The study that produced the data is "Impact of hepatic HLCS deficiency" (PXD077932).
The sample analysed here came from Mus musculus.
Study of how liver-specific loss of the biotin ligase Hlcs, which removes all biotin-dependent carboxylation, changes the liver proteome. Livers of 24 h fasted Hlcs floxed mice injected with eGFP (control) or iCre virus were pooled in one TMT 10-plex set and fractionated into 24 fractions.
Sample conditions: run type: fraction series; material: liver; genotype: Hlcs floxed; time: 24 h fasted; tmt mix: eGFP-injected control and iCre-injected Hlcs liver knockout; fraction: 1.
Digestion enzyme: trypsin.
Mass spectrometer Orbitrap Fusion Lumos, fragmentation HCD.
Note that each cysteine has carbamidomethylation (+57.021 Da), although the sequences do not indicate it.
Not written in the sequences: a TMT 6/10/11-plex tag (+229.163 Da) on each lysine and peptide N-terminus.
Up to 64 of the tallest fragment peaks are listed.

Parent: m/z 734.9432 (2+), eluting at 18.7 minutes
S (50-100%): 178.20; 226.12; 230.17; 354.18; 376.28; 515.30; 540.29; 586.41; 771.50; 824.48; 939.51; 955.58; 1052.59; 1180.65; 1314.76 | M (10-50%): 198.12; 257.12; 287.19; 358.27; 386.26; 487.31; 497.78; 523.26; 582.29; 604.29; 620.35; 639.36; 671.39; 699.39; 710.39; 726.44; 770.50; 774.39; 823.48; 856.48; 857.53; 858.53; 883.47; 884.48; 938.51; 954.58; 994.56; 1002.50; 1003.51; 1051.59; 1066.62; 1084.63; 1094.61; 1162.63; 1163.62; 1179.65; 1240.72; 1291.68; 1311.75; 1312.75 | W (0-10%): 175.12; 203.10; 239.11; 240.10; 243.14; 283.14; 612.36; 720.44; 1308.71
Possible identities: {"GVEPSPSPIK": 0.99}
Modified residues: only the fixed ones
Elemental formula: C61[13C]8H115N13[15N]2O19
Calculated mass: 1467.8703 Da
Precursor error: +1.1 ppm
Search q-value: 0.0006
Source protein: Ubiquitin recognition factor in ER-associated degradation protein 1 (Ufd1, P70362)
Precursor neutral mass: 1467.872 Da
Residues whose order the peaks leave open: P6-S7, P8-I9
Ion assignments:
- y1 +K, 376.28
- y3 +PI, 586.41
- y5 +PS, 770.50
- y6 +S, 857.53
- y7 +P, 954.58
- b1 +G, 287.19
- b2 +V, 386.26
- b3 +E, 515.30
- b4 +P, 612.36
- b5 +S, 699.39
- b7 +PS, 883.47
- a2, 358.27
- a3, 487.31
- a5, 671.39
- intact tag, 230.17